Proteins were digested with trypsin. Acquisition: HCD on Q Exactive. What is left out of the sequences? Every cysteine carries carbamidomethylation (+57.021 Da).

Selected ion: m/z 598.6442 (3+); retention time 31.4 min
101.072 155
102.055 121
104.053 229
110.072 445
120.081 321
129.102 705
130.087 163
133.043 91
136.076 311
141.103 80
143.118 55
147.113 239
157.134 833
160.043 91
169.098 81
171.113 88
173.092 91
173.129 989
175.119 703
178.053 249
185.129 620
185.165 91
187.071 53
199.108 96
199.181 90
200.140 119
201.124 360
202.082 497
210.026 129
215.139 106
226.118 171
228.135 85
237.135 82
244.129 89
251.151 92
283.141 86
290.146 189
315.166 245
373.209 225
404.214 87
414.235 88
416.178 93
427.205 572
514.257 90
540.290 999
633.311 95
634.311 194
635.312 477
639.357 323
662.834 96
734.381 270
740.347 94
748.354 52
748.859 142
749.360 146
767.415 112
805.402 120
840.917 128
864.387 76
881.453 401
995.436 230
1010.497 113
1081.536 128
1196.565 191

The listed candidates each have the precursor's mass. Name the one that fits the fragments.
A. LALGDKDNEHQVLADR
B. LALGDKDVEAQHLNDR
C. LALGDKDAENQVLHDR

C fits best.

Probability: 0.99
What each peak is:
immonium Q: 101.072
immonium E: 102.055
immonium H: 110.072
LG-CO internal: 143.118
a2: 157.134
LG internal: 171.113
y1: 175.119
b2: 185.129
DA internal: 187.071
QV-CO internal: 200.140
QV internal: 228.135
DK internal: 244.129
LH internal: 251.151
y2: 290.146
KDA internal: 315.166
LGDK internal: 414.235
GDKD internal: 416.178
y3: 427.205
b10++: 514.257
y4: 540.290
y5: 639.357
y11++: 662.834
y13-NH3++: 740.347
y13++: 748.859
y13++ iso1: 749.360
y6: 767.415
y14++: 805.402
y15++: 840.917
y7: 881.453
y8: 1010.497
y9: 1081.536
y10: 1196.565